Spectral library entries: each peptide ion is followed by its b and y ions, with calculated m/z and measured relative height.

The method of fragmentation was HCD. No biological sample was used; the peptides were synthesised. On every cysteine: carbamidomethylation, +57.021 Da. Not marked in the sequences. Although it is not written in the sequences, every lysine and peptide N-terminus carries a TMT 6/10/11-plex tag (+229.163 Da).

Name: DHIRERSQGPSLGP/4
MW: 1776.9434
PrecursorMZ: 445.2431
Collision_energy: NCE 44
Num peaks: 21
116.071 100 y1+
173.092 51 y2+
241.632 4 b2++
251.152 2 b4+++
345.197 44 b1+
346.200 9 b6+++
375.211 1 b7+++
376.224 4 b4++
417.897 3 b8+++
436.904 7 b9+++
469.255 9 b10+++
482.256 15 b2+
498.265 8 b11+++
518.796 2 b6++
562.312 11 b7++
595.340 5 b3+
626.341 3 b8++
654.852 2 b9++
655.341 4 y7+
703.379 3 b10++
746.895 1 b11++

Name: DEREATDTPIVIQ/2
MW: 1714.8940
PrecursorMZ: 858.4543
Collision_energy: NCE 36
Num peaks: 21
147.076 34 y1+
260.160 16 y2+
345.197 9 b1+
466.238 2 b6++
474.240 2 b2+
523.751 57 b7++
569.366 1 y5+
574.275 23 b8++
622.801 46 b9++
630.341 2 b3+
679.344 100 b10++
728.878 45 b11++
759.383 2 b4+
785.420 5 b12++
830.421 1 b5+
1046.495 23 b7+
1147.543 8 b8+
1244.596 1 b9+
1357.680 8 b10+
1371.711 1 y12+
1456.748 6 b11+

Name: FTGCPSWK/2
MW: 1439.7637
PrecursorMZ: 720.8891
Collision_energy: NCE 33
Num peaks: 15
373.724 2 y4++
376.276 67 y1+
377.239 58 b1+
478.286 27 b2+
535.308 18 b3+
562.355 26 y2+
649.387 7 y3+
695.338 63 b4+
746.440 100 y4+
792.391 2 b5+
879.423 14 b6+
906.471 13 y5+
963.492 25 y6+
1064.540 38 y7+
1065.503 23 b7+

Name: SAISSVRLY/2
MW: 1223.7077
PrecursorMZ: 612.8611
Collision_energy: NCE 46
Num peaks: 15
182.081 13 y1+
295.165 9 y2+
317.202 37 b1+
388.239 100 b2+
451.266 14 y3+
465.782 15 b7++
501.323 71 b3+
550.335 7 y4+
588.355 87 b4+
637.367 10 y5+
675.387 92 b5+
724.399 20 y6+
774.456 27 b6+
837.483 7 y7+
908.520 17 y8+

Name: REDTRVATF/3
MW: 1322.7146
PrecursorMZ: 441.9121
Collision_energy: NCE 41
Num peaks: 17
166.086 63 y1+
193.639 19 b1++
258.161 18 b2++
267.134 15 y2+
315.674 100 b3++
366.198 10 b4++
386.271 6 b1+
437.239 3 y4+
444.248 13 b5++
493.783 9 b6++
515.314 7 b2+
593.341 3 y5+
630.341 18 b3+
694.388 33 y6+
731.389 16 b4+
809.415 6 y7+
938.458 6 y8+

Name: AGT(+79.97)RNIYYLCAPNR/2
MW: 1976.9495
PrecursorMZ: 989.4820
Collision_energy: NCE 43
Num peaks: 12
175.119 100 y1+
301.207 50 b1+
358.229 31 b2+
386.215 56 y3+
457.252 41 y4+
617.282 22 y5+
720.364 9 y11++
730.366 20 y6+
893.430 21 y7+
1056.493 29 y8+
1169.577 18 y9+
1283.620 25 y10+

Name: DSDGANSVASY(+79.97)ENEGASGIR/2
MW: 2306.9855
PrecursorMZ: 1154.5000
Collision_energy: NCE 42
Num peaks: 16
175.119 57 y1+
288.203 9 y2+
345.197 57 b1+
432.229 21 b2+
547.256 100 b3+
560.315 58 y6+
604.278 32 b4+
675.315 22 b5+
689.358 8 y7+
789.358 41 b6+
803.401 25 y8+
876.390 42 b7+
975.458 17 b8+
1046.495 17 b9+
1133.527 8 b10+
1333.542 8 y12+

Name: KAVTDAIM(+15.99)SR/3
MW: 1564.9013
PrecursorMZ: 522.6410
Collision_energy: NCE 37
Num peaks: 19
175.119 24 y1+
262.151 8 y2+
294.218 12 b1++
329.736 23 b2++
379.270 22 b3++
429.794 6 b4++
487.308 100 b5++
522.826 70 b6++
579.368 30 b7++
587.428 2 b1+
593.308 9 y5+
652.886 5 b8++
696.402 3 b9++
708.334 2 y6+
809.382 4 y7+
908.451 1 y8+
973.608 3 b5+
979.488 1 y9+
1044.645 3 b6+